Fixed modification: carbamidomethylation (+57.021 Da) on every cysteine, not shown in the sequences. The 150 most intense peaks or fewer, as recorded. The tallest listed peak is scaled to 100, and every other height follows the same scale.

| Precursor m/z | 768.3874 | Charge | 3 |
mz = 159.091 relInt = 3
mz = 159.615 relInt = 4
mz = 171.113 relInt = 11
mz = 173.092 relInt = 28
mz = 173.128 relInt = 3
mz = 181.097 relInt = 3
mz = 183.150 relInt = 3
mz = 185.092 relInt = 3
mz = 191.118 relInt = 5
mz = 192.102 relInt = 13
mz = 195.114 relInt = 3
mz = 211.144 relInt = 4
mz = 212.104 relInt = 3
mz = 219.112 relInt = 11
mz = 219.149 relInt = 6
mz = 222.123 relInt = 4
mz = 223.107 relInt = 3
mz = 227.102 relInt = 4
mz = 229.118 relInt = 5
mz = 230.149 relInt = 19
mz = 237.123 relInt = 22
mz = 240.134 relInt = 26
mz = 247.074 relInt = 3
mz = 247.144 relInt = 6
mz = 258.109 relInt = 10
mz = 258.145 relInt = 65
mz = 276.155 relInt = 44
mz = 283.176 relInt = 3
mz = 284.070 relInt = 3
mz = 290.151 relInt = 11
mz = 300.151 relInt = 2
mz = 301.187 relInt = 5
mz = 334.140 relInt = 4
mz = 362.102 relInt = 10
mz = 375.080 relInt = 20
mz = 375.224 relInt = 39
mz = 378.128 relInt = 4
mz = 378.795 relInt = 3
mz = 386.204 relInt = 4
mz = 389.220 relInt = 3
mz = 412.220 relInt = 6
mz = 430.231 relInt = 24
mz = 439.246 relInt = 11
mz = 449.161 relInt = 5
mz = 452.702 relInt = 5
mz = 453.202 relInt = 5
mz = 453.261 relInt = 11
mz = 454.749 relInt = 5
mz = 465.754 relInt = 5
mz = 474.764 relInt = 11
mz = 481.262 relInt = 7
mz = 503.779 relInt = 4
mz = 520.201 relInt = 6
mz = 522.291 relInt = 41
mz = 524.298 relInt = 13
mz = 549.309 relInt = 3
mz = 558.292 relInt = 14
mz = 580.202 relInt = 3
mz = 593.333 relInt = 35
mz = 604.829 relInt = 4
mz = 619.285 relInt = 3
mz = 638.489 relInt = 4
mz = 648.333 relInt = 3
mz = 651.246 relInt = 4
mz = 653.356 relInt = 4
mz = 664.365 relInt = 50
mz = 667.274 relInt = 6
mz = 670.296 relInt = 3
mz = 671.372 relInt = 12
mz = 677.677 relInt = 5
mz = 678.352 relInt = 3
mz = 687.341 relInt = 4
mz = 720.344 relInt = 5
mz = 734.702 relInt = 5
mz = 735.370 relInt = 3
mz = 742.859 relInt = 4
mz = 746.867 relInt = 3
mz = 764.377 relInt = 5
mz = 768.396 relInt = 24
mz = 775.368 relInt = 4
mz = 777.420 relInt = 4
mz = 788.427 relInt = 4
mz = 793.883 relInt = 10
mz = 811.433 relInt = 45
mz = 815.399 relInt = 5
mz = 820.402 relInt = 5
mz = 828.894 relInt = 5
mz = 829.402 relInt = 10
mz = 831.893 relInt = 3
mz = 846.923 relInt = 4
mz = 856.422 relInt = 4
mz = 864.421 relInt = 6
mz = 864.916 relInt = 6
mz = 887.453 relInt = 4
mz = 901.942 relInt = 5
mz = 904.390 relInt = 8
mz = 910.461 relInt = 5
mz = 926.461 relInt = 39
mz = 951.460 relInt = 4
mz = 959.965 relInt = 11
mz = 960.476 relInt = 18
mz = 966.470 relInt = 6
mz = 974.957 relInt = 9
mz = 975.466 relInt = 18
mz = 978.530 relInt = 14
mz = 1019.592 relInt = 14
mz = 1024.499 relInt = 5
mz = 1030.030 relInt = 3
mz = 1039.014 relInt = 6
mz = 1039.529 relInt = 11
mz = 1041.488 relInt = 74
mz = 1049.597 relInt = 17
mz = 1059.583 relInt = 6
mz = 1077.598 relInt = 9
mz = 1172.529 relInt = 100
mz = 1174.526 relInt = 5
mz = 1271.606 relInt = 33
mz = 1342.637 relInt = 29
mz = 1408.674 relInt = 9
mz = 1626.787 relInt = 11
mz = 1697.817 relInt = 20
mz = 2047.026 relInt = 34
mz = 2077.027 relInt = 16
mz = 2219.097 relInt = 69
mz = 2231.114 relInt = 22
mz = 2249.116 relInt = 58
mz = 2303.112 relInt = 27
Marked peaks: y2 +EK at 276.155 | y3 +V at 375.224 | y4 +F at 522.291 | y5 +A at 593.333 | y6 +A at 664.365 | y7 +F at 811.433 | y8 +D at 926.461 | y9 +D at 1041.488 | y10 +M at 1172.529 | y11 +V at 1271.606 | y12 +A at 1342.637 | b2 +AT at 173.092 | b3 +K at 301.187 | b4 +E at 430.231 | b5 +Q at 558.292 | b6 +L at 671.372 | b7²⁺ +K(hex) at 481.262 | b12²⁺ at 746.867 | b13²⁺ +F at 820.402 | y2-H2O at 258.145 | y14-H2O²⁺ at 864.421 | b3-H2O at 283.176 | b4-H2O at 412.220 | b6-H2O at 653.356 | b14-H2O²⁺ at 846.923 | internal AV at 171.113 | internal FA-CO at 191.118 | internal FA at 219.112 | internal FV-CO at 219.149 | internal VE at 229.118 | internal TK at 230.149 | internal MD at 247.074 | internal FV at 247.144 | internal EQ at 258.109 | internal FAA at 290.151 | internal DFA at 334.140 | internal MDD at 362.102 | internal DDF at 378.128 | internal KEQ at 386.204 | internal AAFV at 389.220 | y14-H2O²⁺ isotope at 864.916
Sequence: ATKEQLK(hex)AVMDDFAAFVEK (prob. 90%)
Mods: a hexose on K7
Elemental formula: C102H163N23O35S
Matched intensity: 51%
Bond coverage: 16 of 18
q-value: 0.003
Protein: Albumin (ALB, P02768)
Residues: 563-581
Precursor neutral mass: 2302.140 Da
Residues the ladder does not order: A1-T2, E18-K19

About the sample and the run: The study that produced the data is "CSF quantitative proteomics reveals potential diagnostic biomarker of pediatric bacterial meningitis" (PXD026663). Sample organism: Homo sapiens. The sample: material: cerebrospinal fluid. Digestion: trypsin. What were the spectra measured on? Q Exactive. The peak lists were processed by MaxQuant, which moves fragments of known charge to their 1+ m/z.